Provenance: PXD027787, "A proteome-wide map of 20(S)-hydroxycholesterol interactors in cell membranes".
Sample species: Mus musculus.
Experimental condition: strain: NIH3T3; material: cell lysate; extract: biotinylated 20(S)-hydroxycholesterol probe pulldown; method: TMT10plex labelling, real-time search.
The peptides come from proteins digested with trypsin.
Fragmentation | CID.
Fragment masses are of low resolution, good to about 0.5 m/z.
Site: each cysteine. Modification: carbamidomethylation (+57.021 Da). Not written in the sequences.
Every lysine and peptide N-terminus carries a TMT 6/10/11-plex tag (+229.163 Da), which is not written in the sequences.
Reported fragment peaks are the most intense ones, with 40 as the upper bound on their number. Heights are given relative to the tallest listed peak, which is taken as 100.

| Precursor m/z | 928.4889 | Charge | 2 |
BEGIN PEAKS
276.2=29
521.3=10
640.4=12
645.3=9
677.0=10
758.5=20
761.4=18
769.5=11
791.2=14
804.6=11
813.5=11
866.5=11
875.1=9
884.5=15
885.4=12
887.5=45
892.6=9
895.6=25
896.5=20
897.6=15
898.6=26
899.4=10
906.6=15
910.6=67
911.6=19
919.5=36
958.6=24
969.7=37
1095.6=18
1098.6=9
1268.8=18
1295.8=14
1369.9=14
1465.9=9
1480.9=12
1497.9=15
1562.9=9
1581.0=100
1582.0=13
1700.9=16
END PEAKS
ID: EQTGLEAHSLGLDTR, 99%
Mods: only the fixed ones
Elemental formula: C75[13C]4H131N22[15N]O28
Calculated mass: 1854.9638 Da
Precursor error: -0.3 ppm
Matched intensity: 63%
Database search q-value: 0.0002
Protein: Lanosterol synthase (Lss, Q8BLN5)
Residues: 48-62
Organism: Mus musculus
Measured neutral mass: 1854.963 Da
Peak annotations:
276.2 y2+
645.3 b4+
758.5 b5+
761.4 y7+
791.2 b13++
887.5 b6+
898.6 y8+
899.4 y8+ isotope
919.5 parent-H2O++
958.6 b7+
969.7 y9+
1095.6 b8+
1098.6 y10+
1268.8 y12+
1295.8 b10+
1369.9 y13+
1465.9 b12+
1480.9 y14-NH3+
1497.9 y14+
1562.9 b13-H2O+
1581.0 b13+
1582.0 b13+ isotope